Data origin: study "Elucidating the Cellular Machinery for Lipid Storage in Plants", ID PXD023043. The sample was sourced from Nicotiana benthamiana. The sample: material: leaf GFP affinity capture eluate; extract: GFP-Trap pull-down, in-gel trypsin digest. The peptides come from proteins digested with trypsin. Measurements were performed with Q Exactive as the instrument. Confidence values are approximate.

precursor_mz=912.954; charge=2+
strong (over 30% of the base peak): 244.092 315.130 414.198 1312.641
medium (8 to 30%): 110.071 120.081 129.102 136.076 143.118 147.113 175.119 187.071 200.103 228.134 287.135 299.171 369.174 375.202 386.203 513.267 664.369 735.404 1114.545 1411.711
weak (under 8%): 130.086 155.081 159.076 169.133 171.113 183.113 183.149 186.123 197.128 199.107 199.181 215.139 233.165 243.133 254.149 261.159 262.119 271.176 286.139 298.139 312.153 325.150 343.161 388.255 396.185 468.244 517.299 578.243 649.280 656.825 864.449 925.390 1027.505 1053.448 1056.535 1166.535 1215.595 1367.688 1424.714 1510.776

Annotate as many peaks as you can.
120.081: immonium F; 129.102: y1-H2O; 130.086: y1-NH3; 136.076: immonium Y; 143.118: internal AV-CO; 147.113: y1; 159.076: a2; 169.133: internal VP-CO; 171.113: internal AV; 187.071: b2; 197.128: internal VP; 199.107: internal PT; 200.103: internal AGA; 228.134: internal GAV; 244.092: b3; 286.139: internal PTS; 287.135: a4; 299.171: internal AGAV; 315.130: b4; 386.203: a5; 388.255: y4; 396.185: b5-H2O; 414.198: b5; 513.267: b6; 517.299: y5; 578.243: internal PTSYE; 649.280: internal PTSYEA; 656.825: y12^2; 664.369: y6; 735.404: y7; 864.449: y8; 1027.505: y9; 1114.545: y10; 1215.595: y11; 1312.641: y12; 1411.711: y13; 1510.776: y14

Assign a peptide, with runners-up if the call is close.
  DAGAVVPTSYEAFEGAIK (99%)

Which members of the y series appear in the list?
y1, y4, y5, y6, y7, y8, y9, y10, y11, y12, y13 and y14.

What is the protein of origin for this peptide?
ATP citrate synthase (LOC104236939, A0A1U7XQU0, Nicotiana sylvestris), residues 294 to 311 (not unique: other genes encoding it, 3).